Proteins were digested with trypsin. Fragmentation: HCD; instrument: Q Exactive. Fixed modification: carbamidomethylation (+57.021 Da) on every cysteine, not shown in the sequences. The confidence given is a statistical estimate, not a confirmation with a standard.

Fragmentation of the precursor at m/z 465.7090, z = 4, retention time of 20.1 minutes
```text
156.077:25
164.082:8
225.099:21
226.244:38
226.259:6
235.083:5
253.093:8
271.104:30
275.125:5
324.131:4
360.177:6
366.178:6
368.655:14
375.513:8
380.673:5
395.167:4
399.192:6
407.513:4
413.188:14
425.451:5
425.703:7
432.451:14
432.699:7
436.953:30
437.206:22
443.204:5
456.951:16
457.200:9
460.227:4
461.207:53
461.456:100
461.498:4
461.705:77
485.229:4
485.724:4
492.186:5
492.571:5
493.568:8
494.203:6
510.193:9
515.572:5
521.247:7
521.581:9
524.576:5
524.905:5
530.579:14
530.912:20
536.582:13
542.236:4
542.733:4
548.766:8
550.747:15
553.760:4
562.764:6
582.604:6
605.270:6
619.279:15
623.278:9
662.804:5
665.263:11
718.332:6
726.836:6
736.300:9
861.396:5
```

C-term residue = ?
Aspartate, written D.

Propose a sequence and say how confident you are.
{"N[+0.9840]HEGALHLNHAEQHHD": "fairly high, 95%"}

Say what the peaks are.
| m/z | ion |
|---|---|
| 461.46 | prec-NH3++++ |
| 461.71 | prec-NH3++++ isotope |
| 461.21 | prec-H2O++++ |
| 271.10 | y2 |
| 436.95 | y15++++ |
| 437.21 | y15++++ isotope |
| 225.10 | a2 |
| 530.91 | b14+++ isotope |
| 550.75 | y9++ |
| 619.28 | y10++ |
| 413.19 | y10+++ |
| 368.66 | y6++ |
| 530.58 | b14+++ |
| 536.58 | y14+++ |
| 665.26 | y5 |
| 510.19 | b5 |
| 623.28 | b6 |
| 736.30 | y6 |
| 253.09 | b2 |
| 375.51 | b10+++ |
| 493.57 | y13+++ |
| 605.27 | b6-H2O |
| 494.20 | y8++ |
| 562.76 | b10++ |
| 726.84 | b13++ |
| 399.19 | b11+++ |
| 235.08 | b2-H2O |
| 380.67 | b7++ |
| 662.80 | b12++ |
| 492.19 | b5-H2O |
| 275.13 | internal HH |
| 324.13 | y5-H2O++ |
| 553.76 | b10-H2O++ |
| 542.73 | y9-NH3++ isotope |
| 485.72 | b9-NH3++ |
| 395.17 | internal EQH |
| 485.23 | b9-H2O++ |
| 542.24 | y9-NH3++ |